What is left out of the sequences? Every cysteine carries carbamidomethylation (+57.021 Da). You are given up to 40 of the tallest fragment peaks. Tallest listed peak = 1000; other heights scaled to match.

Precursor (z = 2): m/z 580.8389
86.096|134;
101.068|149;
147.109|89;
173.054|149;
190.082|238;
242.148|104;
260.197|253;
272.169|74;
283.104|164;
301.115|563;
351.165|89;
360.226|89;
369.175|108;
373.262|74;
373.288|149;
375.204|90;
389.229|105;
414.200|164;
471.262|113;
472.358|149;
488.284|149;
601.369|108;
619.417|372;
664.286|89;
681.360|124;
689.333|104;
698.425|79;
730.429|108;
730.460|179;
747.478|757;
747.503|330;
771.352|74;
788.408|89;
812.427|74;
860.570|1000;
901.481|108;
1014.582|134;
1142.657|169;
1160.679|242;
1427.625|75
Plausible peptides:
- DGQIQFVLLK: near certain
Modifications: none | Elemental formula: C54H89N13O15 | Precursor mass error: +2.7 ppm | Share of listed intensity explained: 67% | Cleavages seen: 8 of 9 | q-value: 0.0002 | Source protein: D-galactose/methyl-galactoside binding periplasmic protein MglB (mglB, P0AEE5) | Location: 161-170 | Protein's organism: Escherichia coli | Precursor neutral mass: 1159.663 Da
Assignments:
86.096 imm(L/I)
173.054 b2
260.197 y2
283.104 b3-H2O
301.115 b3
360.226 int. FVL
373.288 y3
375.204 int. QFV
414.200 b4
472.358 y4
619.417 y5
689.333 b6
730.460 y6-NH3
747.478 y6
771.352 b7-NH3
788.408 b7
860.570 y7
901.481 b8
1014.582 b9
1160.679 precursor

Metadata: The sample was sourced from Escherichia coli. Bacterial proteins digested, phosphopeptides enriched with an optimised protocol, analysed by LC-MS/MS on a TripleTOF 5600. Recorded for this sample: extract: phosphopeptide enrichment. Proteins were subjected to digestion with trypsin. Acquisition instrument: TripleTOF 5600.